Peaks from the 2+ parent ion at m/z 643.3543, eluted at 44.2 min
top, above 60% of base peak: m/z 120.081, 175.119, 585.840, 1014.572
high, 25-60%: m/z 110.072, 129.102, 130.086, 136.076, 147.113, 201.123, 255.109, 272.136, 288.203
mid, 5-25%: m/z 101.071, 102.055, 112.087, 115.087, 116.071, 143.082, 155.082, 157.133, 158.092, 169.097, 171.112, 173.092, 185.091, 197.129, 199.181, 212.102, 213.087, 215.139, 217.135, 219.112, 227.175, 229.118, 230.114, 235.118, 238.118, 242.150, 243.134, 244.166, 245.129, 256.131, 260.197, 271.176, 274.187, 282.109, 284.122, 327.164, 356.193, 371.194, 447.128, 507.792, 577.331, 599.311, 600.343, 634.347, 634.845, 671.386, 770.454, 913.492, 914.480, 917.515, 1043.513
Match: DRPFVALNPTR
Conf.: near certain
Mods: none | Monoisotopic mass: 1284.6939 Da | Protein match: Toutatis, isoform E (tou, A8DYA3) | Location: 1416-1426 | Taxon: Drosophila melanogaster | Precursor neutral mass: 1284.694 Da | Order taken from the database: L7-N8, P9-T10
Annotation:
112.09 → Imm-R-NH3
120.08 → Imm-F
158.09 → y1-NH3
171.11 → internal VA
175.12 → y1
212.10 → internal NP
217.14 → internal PF-CO
245.13 → internal PF
255.11 → b2-NH3
272.14 → b2
356.19 → y3-NH3
507.79 → y9++
577.33 → y10-NH3++
585.84 → y10++
600.34 → y5
634.35 → parent-H2O++
634.85 → parent-NH3++
671.39 → y6
770.45 → y7
913.49 → b8
917.52 → y8
1014.57 → y9

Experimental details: The sample analysed here came from Drosophila melanogaster. The sample was digested using trypsin. The fragmentation method was HCD, and the measurements were made on Q Exactive.